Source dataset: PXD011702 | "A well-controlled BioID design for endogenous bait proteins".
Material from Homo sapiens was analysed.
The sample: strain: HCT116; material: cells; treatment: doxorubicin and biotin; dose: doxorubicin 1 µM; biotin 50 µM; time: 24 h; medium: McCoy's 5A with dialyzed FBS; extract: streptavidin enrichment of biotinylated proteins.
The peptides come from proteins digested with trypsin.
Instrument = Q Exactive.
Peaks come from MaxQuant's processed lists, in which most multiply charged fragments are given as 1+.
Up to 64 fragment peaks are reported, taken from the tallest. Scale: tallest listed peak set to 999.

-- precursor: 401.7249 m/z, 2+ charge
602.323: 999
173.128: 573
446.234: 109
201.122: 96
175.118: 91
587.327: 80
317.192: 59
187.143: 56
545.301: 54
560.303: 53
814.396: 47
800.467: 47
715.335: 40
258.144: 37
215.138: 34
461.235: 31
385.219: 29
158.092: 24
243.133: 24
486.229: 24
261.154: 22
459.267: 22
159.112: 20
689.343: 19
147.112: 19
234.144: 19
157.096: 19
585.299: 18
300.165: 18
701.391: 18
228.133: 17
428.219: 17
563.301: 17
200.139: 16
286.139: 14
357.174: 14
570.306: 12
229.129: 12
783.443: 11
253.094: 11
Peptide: TVGVEAAR [0.99]
Matched intensity: 76%
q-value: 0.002
Protein match: Ran GTPase-activating protein 1 (RANGAP1, P46060)
Marked peaks: 157.096 (int(VG)) | 158.092 (y1-NH3) | 173.128 (a2) | 175.118 (y1) | 201.122 (b2) | 229.129 (y2-NH3) | 258.144 (b3) | 286.139 (int(GVE)) | 300.165 (y3-NH3) | 317.192 (y3) | 357.174 (int(GVEA)) | 428.219 (y4-H2O) | 446.234 (y4) | 545.301 (y5) | 585.299 (y6-NH3) | 602.323 (y6) | 701.391 (y7)